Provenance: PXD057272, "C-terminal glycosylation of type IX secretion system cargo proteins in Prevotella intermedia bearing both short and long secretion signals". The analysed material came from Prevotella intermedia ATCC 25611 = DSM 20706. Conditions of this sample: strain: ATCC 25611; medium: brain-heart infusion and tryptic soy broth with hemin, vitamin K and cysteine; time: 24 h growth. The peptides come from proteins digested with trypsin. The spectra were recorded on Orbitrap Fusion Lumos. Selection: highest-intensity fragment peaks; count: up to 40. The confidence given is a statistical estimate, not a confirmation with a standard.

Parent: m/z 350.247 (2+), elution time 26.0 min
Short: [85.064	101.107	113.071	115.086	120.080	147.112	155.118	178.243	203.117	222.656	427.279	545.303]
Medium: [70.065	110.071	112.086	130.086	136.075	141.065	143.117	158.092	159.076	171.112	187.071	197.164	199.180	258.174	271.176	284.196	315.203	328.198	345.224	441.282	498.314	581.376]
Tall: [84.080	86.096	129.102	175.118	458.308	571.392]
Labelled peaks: none made
Peptide candidates: unassigned
Neutral mass: 698.479 Da